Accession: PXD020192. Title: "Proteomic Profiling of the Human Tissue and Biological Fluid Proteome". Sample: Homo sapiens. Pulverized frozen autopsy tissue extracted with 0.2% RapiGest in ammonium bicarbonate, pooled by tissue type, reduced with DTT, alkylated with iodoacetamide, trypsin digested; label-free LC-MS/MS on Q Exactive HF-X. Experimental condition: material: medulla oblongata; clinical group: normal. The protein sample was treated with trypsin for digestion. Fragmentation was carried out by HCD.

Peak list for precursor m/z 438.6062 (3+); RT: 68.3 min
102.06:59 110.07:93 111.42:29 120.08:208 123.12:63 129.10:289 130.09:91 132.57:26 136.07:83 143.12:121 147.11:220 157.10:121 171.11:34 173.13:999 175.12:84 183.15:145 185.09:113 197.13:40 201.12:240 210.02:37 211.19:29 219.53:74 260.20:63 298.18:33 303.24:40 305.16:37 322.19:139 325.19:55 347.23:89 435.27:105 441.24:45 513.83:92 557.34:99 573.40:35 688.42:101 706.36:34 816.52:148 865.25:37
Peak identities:
mz,ion
147.11,y1
260.20,y2
347.23,y3
573.40,y5
688.42,y6
816.52,y7
513.83,y9++
557.34,y10++
201.12,b2
129.10,y1-H2O
130.09,y1-NH3
173.13,a2
157.10,int SP-CO
185.09,int SP
298.18,int LSP
First choice: SLSPIKDIISLK (high)
Theoretical neutral mass: 1312.7966 Da
Error: +0.1 ppm
From protein: Contactin-associated protein-like 4 (CNTNAP4, Q9C0A0)
Residues: 200-211
Neutral mass: 1312.797 Da
Order taken from the database: S1-L2, P4-I5